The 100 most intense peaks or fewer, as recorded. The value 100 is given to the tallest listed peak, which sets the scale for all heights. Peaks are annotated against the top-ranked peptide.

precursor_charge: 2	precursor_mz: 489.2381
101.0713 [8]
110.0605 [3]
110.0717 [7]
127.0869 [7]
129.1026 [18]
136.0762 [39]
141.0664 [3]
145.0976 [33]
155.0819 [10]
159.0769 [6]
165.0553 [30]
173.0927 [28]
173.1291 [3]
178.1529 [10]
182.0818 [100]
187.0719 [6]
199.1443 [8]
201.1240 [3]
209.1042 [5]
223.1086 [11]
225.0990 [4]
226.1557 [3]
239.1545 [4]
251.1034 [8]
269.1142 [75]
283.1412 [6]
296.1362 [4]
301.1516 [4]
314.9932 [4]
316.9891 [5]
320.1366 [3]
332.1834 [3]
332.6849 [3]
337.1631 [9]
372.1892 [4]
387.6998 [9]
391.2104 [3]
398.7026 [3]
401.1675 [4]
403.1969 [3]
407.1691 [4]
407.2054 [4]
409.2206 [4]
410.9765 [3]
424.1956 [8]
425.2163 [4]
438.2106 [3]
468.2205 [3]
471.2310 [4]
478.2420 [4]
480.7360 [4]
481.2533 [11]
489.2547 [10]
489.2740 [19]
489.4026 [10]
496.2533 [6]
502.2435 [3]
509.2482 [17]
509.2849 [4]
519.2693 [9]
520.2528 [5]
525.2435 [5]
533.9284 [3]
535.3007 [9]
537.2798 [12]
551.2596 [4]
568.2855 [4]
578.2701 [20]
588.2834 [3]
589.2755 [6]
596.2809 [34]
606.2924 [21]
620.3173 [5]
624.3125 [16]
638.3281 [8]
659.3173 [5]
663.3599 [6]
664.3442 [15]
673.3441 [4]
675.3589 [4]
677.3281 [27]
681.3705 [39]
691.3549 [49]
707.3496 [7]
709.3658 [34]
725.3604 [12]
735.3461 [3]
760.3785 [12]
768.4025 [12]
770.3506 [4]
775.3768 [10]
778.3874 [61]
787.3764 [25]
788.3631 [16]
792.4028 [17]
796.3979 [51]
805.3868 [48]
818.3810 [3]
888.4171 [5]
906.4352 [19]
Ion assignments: y(1) = 182.0818, y(2) = 269.1142, y(5) = 606.2924, y(6) = 677.3281, y(7) = 805.3868, y(7)(2+) = 403.1969, y(8) = 906.4352, b(2) = 173.0927, b(3) = 301.1516, b(4) = 372.1892, b(5) = 509.2482, b(6) = 596.2809, b(7) = 709.3658, b(8) = 796.3979, b(8)(2+) = 398.7026, y(2)-18 = 251.1034, y(5)-18 = 588.2834, y(6)-18 = 659.3173, y(7)-18 = 787.3764, y(7)-17 = 788.3631, y(8)-18 = 888.4171, b(2)-18 = 155.0819, b(3)-18 = 283.1412, b(6)-18 = 578.2701, b(7)-18 = 691.3549, b(8)-18 = 778.3874, a(2) = 145.0976, a(5) = 481.2533, a(6) = 568.2855, a(7) = 681.3705, a(8) = 768.4025, int. SL-28 = 173.1291, int. SL = 201.1240, int. AH = 209.1042, int. HS = 225.0990, int. AHS = 296.1362, int. QAH = 337.1631, int. AHSL = 409.2206, int. QAHS = 424.1956, int. HSLS = 425.2163, int. TQAH = 438.2106, imm(Q) = 101.0713, imm(H) = 110.0717, imm(Y) = 136.0762
Plausible peptides:
  ATQAHSLSY: almost certain, 99%
Mass error: +0.2 ppm
Intensity explained: 69%
Bonds covered: 8 of 8
From protein: RNA 3'-terminal phosphate cyclase-like protein (RCL1, Q9Y2P8)
Taxon: Homo sapiens

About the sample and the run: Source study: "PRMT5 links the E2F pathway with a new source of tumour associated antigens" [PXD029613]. Material from Homo sapiens was analysed. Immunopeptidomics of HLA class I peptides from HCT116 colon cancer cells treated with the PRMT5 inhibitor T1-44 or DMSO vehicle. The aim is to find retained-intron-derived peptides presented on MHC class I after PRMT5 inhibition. The sample: strain: HCT116; material: colon cancer cells. The peptides were not produced by a protease digestion step. Spectra from Orbitrap Fusion Lumos.